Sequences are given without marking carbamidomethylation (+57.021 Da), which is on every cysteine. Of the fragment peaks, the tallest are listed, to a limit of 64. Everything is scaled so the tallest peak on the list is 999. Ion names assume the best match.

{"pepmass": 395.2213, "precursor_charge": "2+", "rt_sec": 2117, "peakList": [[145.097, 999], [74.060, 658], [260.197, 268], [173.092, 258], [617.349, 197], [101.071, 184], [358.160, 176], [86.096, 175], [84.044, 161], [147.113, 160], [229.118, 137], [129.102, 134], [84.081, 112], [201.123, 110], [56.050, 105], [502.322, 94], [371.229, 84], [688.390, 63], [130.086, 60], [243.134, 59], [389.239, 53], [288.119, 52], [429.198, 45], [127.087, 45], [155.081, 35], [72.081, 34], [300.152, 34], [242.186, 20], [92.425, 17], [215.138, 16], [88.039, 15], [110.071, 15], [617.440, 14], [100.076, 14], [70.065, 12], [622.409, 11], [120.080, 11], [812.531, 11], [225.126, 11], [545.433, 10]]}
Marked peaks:
147.11: y(1)
260.20: y(2)
389.24: y(3)
502.32: y(4)
617.35: y(5)
688.39: y(6)
173.09: b(2)
288.12: b(3)
129.10: y(1)-H2O
130.09: y(1)-NH3
242.19: y(2)-H2O
371.23: y(3)-H2O
155.08: b(2)-H2O
74.06: a(1)
145.10: a(2)
201.12: int(DI-CO)
215.14: int(IE-CO)
229.12: int(DI)
243.13: int(IE)
358.16: int(DIE)
429.20: int(ADIE)
84.04: immonium E-H2O
84.08: immonium K-NH3
86.10: immonium L/I
88.04: immonium D
Likeliest peptide: TADIELK
Est. probability: 99%
PTMs: none | Formula: C34H60N8O13 | Monoisotopic mass: 788.4280 Da | Precursor mass error: +0.1 ppm | Explained intensity: 89% | Bond coverage: 6 of 6 | Measured neutral mass: 788.428 Da | Stretches of unproven order: none

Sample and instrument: Experimental condition: organism: Helicobacter pylori. The digestion used trypsin.